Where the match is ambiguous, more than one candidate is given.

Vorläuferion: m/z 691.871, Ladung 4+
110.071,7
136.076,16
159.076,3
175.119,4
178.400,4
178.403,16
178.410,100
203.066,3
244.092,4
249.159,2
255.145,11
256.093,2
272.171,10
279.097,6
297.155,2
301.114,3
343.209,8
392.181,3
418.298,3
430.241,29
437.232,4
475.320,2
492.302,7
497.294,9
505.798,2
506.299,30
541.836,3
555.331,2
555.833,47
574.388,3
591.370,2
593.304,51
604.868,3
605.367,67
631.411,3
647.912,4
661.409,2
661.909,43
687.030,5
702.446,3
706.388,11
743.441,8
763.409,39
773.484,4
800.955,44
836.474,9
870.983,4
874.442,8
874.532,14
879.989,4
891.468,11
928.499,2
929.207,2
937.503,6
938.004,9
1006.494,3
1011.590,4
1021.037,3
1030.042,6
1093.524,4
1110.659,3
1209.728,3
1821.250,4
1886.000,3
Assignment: [TMTpro]-LGVGAATHVVIYDASDQGLYSAPR
Reliability: 99%
Modifications: a TMTpro tag on the N-terminus
Calculated monoisotopic mass: 2763.4516 Da
Explained intensity: 78%
Cleavages seen: 23 of 23
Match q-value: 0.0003
Source protein: 3-mercaptopyruvate sulfurtransferase (MPST, P25325)
Observed mass: 2763.455 Da
Matched peaks: {"H immonium": 110.07, "Y immonium": 136.08, "AS internal": 159.08, "y1": 175.12, "SD internal": 203.07, "DQ internal": 244.09, "y2-NH3": 255.15, "y2": 272.17, "YD internal": 279.10, "y5^2": 297.16, "DQG internal": 301.11, "y3": 343.21, "IYD internal": 392.18, "b1": 418.30, "y4": 430.24, "y8-H2O^2": 437.23, "b2": 475.32, "b8-H2O^2": 497.29, "b8^2": 506.30, "b9^2": 555.83, "b3": 574.39, "y5": 593.30, "b10^2": 605.37, "b4": 631.41, "b11^2": 661.91, "b5": 702.45, "y6": 706.39, "b12^2": 743.44, "y7": 763.41, "b6": 773.48, "b13^2": 800.96, "b14^2": 836.47, "b15-H2O^2": 870.98, "y8-NH3": 874.44, "b7": 874.53, "b15^2": 879.99, "y8": 891.47, "b16-H2O^2": 928.50, "b16^2": 937.50, "b16^2+i": 938.00, "y9": 1006.49, "b8": 1011.59, "b18-H2O^2": 1021.04, "b18^2": 1030.04, "y10": 1093.52, "b9": 1110.66, "b10": 1209.73}

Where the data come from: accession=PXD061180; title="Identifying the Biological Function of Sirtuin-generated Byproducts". Species of origin: Homo sapiens. Sample conditions: strain: HCT116; material: cell lysate; extract: soluble fraction after 48-58 °C heat gradient; multiplexed treatments: water control, O-acetyl-ADP-ribose, ADP-ribose, nicotinamide, NAD, AMP (1 mM each). Peptides were produced with trypsin as the protease. The instrument in this experiment was Orbitrap Fusion Lumos; ions were fragmented by HCD.